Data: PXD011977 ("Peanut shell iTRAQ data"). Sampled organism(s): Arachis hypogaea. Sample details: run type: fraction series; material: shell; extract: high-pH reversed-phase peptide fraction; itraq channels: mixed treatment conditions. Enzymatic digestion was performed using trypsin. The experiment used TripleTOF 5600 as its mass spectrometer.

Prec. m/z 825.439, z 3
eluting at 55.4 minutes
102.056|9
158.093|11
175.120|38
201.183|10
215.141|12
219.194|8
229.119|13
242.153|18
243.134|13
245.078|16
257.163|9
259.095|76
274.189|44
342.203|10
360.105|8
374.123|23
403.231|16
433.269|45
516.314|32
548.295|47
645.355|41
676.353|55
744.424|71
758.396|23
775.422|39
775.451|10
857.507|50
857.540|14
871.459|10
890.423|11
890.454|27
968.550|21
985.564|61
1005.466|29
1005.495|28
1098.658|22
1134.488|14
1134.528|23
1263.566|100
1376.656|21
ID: (+304.21)-QDQVDDEELLQLVELEVR, 99%
Modifications: an iTRAQ 8-plex tag on the N-terminus; Elemental formula: C99[13C]7H176N27[15N]O39; Calculated mass: 2473.2855 Da; Share of listed intensity explained: 80%; Cleavages seen: 17 of 17; Protein: Elongation factor Tu (Ahy_B03g068713, A0A445AB33); Protein positions: 218-235; Observed mass: 2473.295 Da
Interpreted peaks:
  102.056 E immonium
  158.093 y1-17
  175.120 y1
  215.141 internal-EL-28
  229.119 internal-VE
  243.134 internal-EL
  245.078 internal-DE
  257.163 y2-17
  274.189 y2
  342.203 internal-LVE
  360.105 internal-DDE
  403.231 y3
  433.269 b1
  516.314 y4
  548.295 b2
  645.355 y5
  676.353 b3
  744.424 y6
  758.396 b4-17
  775.422 b4
  857.507 y7
  890.454 b5
  968.550 y8-17
  985.564 y8
  1005.466 b6
  1098.658 y9
  1134.528 b7
  1263.566 b8
  1376.656 b9